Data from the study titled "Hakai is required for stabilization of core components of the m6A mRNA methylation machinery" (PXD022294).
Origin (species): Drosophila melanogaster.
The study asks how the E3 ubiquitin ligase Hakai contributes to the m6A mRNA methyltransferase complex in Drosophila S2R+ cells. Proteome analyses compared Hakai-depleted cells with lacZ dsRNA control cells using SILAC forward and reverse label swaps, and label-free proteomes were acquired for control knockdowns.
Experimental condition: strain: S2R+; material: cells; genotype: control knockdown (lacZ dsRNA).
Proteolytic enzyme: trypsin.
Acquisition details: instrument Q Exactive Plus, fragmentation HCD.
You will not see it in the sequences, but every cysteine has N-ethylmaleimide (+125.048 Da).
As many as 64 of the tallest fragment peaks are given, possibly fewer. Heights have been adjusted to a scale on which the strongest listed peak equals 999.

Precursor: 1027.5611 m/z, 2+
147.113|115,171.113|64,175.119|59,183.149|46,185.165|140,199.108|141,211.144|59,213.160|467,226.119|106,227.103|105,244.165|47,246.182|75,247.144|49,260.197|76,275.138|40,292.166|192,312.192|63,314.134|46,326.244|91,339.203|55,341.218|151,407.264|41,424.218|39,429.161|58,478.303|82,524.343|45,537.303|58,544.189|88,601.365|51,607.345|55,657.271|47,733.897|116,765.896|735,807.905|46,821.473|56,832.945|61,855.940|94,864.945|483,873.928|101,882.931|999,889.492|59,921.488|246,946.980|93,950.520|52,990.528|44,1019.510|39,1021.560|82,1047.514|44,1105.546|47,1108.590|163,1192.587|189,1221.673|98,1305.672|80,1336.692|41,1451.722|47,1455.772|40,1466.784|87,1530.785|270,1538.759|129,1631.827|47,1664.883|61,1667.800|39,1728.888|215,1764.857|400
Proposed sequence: LVLPTPQISDM[Oxidation]ELQQVVK
How sure: very strong
Close rivals: nothing close
Monoisotopic mass: 2053.1129 Da; Cleavages seen: 11 of 17; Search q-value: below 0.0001; Protein match: Cell division cycle 5, isoform A (Cdc5, Q9W0R0); Precursor neutral mass: 2053.108 Da; Stretches of unproven order: L1-V2, P6-Q7, M11-L13, Q14-V16
Peak assignments: 147.113 [y1], 171.113 [int(PT-CO)], 183.149 [int(LP-CO)], 185.165 [a2], 199.108 [int(PT)], 211.144 [int(LP)], 213.160 [b2], 226.119 [int(PQ)], 246.182 [y2], 312.192 [int(LPT)], 326.244 [b3], 339.203 [int(PQI)], 424.218 [int(PTPQ)], 524.343 [b5], 537.303 [int(PTPQI)], 601.365 [y5], 733.897 [y13-CH4SO++], 765.896 [y13++], 807.905 [y14-NH3++], 832.945 [y15-CH4SO++], 855.940 [y15-H2O++], 864.945 [y15++], 889.492 [y16-CH4SO++], 921.488 [y16++], 990.528 [y8], 1105.546 [y9], 1192.587 [y10], 1305.672 [y11], 1466.784 [y13-CH4SO], 1530.785 [y13], 1631.827 [y14], 1664.883 [y15-CH4SO], 1728.888 [y15]
Probably co-isolated: YKPESDDLSAETIEAFLK/2 at m/z 1028.51, with 260.197 [y2], 292.166 [b2], 407.264 [y3], 478.303 [y4], 607.345 [y5], 821.473 [y7], 950.520 [y8], 1021.560 [y9], 1108.590 [y10], 1221.673 [y11], 1336.692 [y12], 1451.722 [y13], 1538.759 [y14], 1667.800 [y15], 1764.857 [y16]